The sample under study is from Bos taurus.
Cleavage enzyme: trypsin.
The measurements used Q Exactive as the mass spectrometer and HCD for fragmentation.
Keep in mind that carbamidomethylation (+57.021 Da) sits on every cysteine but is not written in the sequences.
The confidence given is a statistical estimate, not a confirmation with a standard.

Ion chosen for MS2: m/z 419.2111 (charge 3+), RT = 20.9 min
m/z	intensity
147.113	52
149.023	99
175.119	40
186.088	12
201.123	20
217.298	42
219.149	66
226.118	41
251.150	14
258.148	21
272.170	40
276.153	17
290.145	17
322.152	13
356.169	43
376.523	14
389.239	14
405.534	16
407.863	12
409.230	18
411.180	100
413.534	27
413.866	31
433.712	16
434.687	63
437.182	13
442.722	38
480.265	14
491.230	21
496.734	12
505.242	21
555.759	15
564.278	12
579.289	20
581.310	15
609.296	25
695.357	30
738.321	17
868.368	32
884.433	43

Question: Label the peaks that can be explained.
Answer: 175.119 [y1], 186.088 [internal GGA], 219.149 [a2], 272.170 [y2], 409.230 [y3], 413.534 [precursor-17^3], 413.866 [precursor-17^3 M+1], 480.265 [y4], 496.734 [y10-17^2], 505.242 [y10^2], 581.310 [y5], 695.357 [y6]

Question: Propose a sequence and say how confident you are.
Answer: FVGGAENTAHPR, 99%

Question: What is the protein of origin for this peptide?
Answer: Insulin-like growth factor-binding protein 5 (IGFBP5, Q05717), residues 164 to 175.

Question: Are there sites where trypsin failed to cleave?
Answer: No missed cleavages.

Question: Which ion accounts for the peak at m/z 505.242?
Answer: You are looking at y10^2 at m/z 505.242, which corresponds to the last 10 residues (GGAENTAHPR), charge 2+.

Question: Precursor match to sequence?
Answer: Calc. m/z 419.2108, error +0.7 ppm.